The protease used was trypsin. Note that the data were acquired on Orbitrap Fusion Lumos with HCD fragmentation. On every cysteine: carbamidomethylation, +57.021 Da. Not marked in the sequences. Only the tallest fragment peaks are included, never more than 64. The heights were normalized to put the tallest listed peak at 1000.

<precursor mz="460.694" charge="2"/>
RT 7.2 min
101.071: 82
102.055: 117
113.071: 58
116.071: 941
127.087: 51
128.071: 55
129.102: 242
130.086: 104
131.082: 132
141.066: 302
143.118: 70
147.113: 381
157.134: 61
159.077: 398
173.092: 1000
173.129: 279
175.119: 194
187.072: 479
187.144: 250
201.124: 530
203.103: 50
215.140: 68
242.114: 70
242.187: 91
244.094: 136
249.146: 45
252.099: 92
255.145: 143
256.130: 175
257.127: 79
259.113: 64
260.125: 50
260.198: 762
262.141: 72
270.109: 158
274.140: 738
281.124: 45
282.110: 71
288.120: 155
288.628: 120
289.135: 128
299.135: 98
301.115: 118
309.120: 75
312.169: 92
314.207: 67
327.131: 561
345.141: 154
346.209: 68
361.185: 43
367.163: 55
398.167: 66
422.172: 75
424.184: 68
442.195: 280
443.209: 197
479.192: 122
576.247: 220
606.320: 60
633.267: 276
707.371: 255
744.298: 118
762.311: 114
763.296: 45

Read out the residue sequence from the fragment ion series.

With m/z 460.694 and charge 2+, the precursor has a neutral mass of 919.373 Da.

y series, read from the C-terminus, starting from water plus a proton (19.018):
y1 147.113: +128.095 = K
y2 262.141: +115.028 = D
y3 422.172: +160.031 = C(+57.02)
y4 479.192: +57.020 = G
y5 576.247: +97.055 = P
y6 633.267: +57.020 = G
y7 762.311: +129.044 = E
Spacing between the final y ion and MH+: 158.07 = possibly A + S, or G + T (order not shown)

b ladder (N-terminus first), start = proton (1.007):
b2 159.077: +158.070 = possibly A + S, or G + T (order not shown)
b3 288.120: +129.043 = E
b4 345.141: +57.021 = G
b5 442.195: +97.054 = P

From these steps alone: (158.070 Da)EGPGCDK.

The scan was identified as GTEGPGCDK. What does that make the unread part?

GT weighs 158.069, for the gap of 158.070.
Its calculated mass is 919.371 Da, and the precursor gives 919.373.

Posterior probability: 0.99
Annotation: 102.055: immonium E | 129.102: y1-H2O+ | 130.086: y1-NH3+ | 131.082: a2+ | 141.066: b2-H2O+ | 147.113: y1+ | 159.077: b2+ | 260.125: a3+ | 262.141: y2+ | 270.109: b3-H2O+ | 288.120: b3+ | 288.628: y5++ | 327.131: b4-H2O+ | 345.141: b4+ | 422.172: y3+ | 424.184: b5-H2O+ | 442.195: b5+ | 479.192: y4+ | 576.247: y5+ | 633.267: y6+ | 744.298: y7-H2O+ | 762.311: y7+